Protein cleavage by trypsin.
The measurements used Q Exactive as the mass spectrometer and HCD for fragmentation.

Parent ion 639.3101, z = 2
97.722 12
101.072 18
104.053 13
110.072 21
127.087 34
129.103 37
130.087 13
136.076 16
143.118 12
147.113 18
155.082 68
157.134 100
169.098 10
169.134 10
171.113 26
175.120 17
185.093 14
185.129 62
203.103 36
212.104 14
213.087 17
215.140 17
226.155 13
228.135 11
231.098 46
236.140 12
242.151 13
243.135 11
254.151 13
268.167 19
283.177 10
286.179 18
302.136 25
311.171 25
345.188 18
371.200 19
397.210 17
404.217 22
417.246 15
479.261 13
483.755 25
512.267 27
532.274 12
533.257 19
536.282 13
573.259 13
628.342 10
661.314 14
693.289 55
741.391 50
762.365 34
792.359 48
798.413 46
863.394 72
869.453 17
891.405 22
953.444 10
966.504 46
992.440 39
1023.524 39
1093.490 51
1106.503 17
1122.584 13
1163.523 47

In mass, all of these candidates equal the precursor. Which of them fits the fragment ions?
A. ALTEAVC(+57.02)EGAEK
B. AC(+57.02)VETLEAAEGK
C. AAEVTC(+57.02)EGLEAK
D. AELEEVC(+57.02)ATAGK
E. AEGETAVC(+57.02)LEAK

A. Matched b and y ions stand at 10 for A, 2 for B, 1 for C, 1 for D and 1 for E.

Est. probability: 0.99
Fragment ions: 129.103 -> y1-H2O, 130.087 -> y1-NH3, 147.113 -> y1, 157.134 -> a2, 185.129 -> b2, 268.167 -> b3-H2O, 286.179 -> b3, 302.136 -> internal TEA, 397.210 -> b4-H2O, 404.217 -> y4, 533.257 -> y5, 693.289 -> y6, 792.359 -> y7, 863.394 -> y8, 992.440 -> y9, 1093.490 -> y10